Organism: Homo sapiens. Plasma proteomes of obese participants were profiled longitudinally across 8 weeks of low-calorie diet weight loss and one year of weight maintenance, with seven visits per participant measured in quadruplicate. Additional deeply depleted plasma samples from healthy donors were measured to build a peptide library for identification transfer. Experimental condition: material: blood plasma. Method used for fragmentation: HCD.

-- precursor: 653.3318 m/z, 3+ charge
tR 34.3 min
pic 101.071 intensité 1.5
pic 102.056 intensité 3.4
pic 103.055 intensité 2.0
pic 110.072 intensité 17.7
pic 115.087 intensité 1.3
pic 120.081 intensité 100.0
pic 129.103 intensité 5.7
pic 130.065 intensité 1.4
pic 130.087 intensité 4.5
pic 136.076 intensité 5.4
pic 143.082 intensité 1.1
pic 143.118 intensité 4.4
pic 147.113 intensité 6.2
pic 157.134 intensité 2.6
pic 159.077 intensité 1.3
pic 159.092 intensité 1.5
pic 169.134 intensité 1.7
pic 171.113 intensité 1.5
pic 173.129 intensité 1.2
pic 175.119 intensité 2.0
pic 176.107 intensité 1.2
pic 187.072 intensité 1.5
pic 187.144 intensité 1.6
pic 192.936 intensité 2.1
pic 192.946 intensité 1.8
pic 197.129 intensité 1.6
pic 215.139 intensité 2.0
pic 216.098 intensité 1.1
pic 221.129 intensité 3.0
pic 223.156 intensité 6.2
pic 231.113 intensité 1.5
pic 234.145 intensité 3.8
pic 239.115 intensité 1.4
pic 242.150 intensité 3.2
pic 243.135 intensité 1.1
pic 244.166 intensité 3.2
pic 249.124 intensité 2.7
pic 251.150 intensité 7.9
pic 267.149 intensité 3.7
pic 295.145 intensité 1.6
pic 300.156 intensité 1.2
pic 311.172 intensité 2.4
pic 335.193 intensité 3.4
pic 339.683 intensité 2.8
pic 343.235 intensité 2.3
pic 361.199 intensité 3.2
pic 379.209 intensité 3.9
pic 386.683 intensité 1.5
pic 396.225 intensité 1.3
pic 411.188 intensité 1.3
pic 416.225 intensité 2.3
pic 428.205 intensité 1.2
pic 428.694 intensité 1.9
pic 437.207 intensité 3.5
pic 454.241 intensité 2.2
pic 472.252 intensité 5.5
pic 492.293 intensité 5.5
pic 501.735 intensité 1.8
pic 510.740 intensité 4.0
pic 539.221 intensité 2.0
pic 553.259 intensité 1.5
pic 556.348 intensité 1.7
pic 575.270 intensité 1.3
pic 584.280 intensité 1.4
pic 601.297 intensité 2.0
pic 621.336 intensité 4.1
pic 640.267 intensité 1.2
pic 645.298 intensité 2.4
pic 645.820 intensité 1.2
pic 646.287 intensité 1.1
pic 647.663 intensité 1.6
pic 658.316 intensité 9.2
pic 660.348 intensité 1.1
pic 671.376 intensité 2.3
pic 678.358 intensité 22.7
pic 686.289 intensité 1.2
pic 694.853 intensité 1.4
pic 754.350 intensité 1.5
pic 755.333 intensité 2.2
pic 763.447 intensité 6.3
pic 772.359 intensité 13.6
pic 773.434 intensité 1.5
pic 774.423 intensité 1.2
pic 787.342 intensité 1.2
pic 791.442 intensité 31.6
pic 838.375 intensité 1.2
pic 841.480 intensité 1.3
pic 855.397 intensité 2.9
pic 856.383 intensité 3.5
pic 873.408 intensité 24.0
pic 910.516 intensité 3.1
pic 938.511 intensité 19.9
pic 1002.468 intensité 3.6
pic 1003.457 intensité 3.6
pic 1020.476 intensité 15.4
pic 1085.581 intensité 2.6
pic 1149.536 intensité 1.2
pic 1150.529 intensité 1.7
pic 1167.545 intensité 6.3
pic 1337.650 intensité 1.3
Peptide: HLQLEGLFFTNGEHTSK (99%)
PTMs: none
Chemical formula: C88H132N24O27
Theoretical neutral mass: 1956.9694 Da
Cleavages seen: 15 of 16
Source protein: Apolipoprotein B-100 (APOB, P04114)
Residues: 3570-3586
Organism: Homo sapiens
Labelled peaks: imm Q (101.071); imm E (102.056); imm H (110.072); imm F (120.081); y1-H2O (129.103); y1-NH3 (130.087); int. GL-CO (143.118); y1 (147.113); int. EG-CO (159.077); int. GL (171.113); int. EG (187.072); int. LE-CO (215.139); int. TN (216.098); int. FT-CO (221.129); a2 (223.156); int. FT-H2O (231.113); y2 (234.145); int. HT (239.115); int. LQ (242.150); int. LE (243.135); int. FT (249.124); b2 (251.150); int. FF-CO (267.149); int. FF (295.145); int. LEG (300.156); b5^2+ (311.172); y3 (335.193); b6^2+ (339.683); b3-H2O (361.199); b3 (379.209); y7^2+ (386.683); b7^2+ (396.225); y8-H2O^2+ (428.205); y8-NH3^2+ (428.694); y8^2+ (437.207); y4-H2O (454.241); y4 (472.252); b4 (492.293); y9-H2O^2+ (501.735); y9^2+ (510.740); y10-H2O^2+ (575.270); y10^2+ (584.280); y5 (601.297); b5 (621.336); y6 (658.316); b6-H2O (660.348); b6 (678.358); y7-H2O (754.350); y7-NH3 (755.333); a7 (763.447); y7 (772.359); b7-H2O (773.434); b7 (791.442); y8-H2O (855.397); y8-NH3 (856.383); y8 (873.408); a8 (910.516); b8 (938.511); y9-H2O (1002.468); y9-NH3 (1003.457); y9 (1020.476); b9 (1085.581); y10-H2O (1149.536); y10-H2O 13C (1150.529); y10 (1167.545); y12 (1337.650)